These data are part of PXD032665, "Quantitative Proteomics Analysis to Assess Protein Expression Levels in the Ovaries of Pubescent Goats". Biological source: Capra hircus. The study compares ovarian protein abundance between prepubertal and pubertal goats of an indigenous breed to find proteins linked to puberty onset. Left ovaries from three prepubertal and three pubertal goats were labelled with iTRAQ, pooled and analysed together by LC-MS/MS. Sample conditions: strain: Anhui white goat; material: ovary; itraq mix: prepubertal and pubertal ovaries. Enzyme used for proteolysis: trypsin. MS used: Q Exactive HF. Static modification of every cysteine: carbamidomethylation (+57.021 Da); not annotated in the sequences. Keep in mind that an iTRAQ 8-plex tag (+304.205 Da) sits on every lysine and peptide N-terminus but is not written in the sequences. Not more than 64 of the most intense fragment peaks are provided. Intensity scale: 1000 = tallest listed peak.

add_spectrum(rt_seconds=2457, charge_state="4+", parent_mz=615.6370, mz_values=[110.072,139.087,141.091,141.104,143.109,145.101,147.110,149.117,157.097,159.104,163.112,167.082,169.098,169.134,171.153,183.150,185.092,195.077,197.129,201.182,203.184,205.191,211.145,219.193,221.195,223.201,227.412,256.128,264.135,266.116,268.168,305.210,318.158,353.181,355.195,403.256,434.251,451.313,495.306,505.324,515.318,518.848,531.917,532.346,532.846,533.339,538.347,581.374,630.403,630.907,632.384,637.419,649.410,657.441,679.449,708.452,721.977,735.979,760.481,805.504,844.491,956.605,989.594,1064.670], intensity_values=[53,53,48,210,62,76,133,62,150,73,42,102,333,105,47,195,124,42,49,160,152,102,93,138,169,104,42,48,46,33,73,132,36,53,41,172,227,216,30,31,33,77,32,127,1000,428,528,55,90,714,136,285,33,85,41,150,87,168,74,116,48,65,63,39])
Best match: EVVKPVPIPSPAVSK - 99%
Mods: only the fixed ones | Chemical formula: C93[13C]21H195N26[15N]3O29 | Mass error: -4.1 ppm | Backbone bonds with an ion: 12 of 14 | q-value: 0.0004 | Protein match: PDZ and LIM domain 5 (PDLIM5, A0A452DY60) | Species: Capra hircus | Order taken from the database: P9-S10
Peak assignments:
157.10	PS-CO internal
167.08	PS-H2O internal
169.10	PA internal
169.13	PV-CO internal
183.15	PI-CO internal
185.09	PS internal
197.13	PV internal
211.15	PI internal
256.13	SPA internal
305.21	whole tag
353.18	PSPA internal
355.20	SPAV internal
403.26	y5²⁺
434.25	b1
451.31	y1
495.31	y7²⁺
505.32	a2
515.32	b2-H2O
532.85	b4²⁺
538.35	y2
581.37	b5²⁺
630.91	b6²⁺
632.38	b3
637.42	y3
679.45	b7²⁺
708.45	y4
735.98	b8²⁺
805.50	y5
989.59	y7
1064.67	b4